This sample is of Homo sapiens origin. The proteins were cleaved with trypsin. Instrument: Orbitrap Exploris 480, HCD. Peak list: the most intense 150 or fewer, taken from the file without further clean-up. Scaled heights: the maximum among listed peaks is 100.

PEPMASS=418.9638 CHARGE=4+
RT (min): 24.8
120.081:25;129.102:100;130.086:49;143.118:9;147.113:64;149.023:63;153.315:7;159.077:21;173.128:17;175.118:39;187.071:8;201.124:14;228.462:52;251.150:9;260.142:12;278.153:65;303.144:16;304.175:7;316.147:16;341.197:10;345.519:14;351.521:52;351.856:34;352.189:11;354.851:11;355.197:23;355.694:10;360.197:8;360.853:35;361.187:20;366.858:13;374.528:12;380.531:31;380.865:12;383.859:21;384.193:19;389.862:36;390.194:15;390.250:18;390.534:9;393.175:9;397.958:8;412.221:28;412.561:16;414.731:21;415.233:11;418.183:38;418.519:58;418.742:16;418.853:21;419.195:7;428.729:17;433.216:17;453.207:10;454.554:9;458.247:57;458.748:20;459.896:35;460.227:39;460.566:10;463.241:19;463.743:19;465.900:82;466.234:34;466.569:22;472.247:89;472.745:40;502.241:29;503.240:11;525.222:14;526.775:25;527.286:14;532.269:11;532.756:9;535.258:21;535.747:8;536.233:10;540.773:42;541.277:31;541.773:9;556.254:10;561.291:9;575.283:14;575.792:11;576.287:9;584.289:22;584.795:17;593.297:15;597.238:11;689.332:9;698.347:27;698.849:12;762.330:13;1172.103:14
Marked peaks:
147.113	y1
278.153	y2
393.175	y3
593.297	y5
355.197	b6^2+
428.729	b7^2+
472.247	b8^2+
540.773	b9^2+
360.853	b9^3+
584.289	b10^2+
389.862	b10^3+
698.347	b12^2+
465.900	b12^3+
129.102	y1-H2O
130.086	y1-NH3
260.142	y2-H2O
575.283	y5-H2O
463.241	b8-H2O^2+
532.269	b9-NH3^2+
689.332	b12-H2O^2+
453.207	internal HSLD
120.081	immonium F
361.187	b9^3+ isotope
390.194	b10^3+ isotope
463.743	b8-H2O^2+ isotope
466.234	b12^3+ isotope
466.569	b12^3+ 2nd isotope
472.745	b8^2+ isotope
541.277	b9^2+ isotope
541.773	b9^2+ 2nd isotope
576.287	y5-H2O isotope
584.795	b10^2+ isotope
698.849	b12^2+ isotope
First choice: QRRPGNFSHSLDMK (prob. 99%)
Mods: none | Elemental formula: C70H113N25O21S | Precursor mass error: -0.2 ppm | Matched intensity: 46% | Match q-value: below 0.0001 | Source protein: Acetyl-coenzyme A transporter 1 (SLC33A1, O00400) | Precursor neutral mass: 1671.826 Da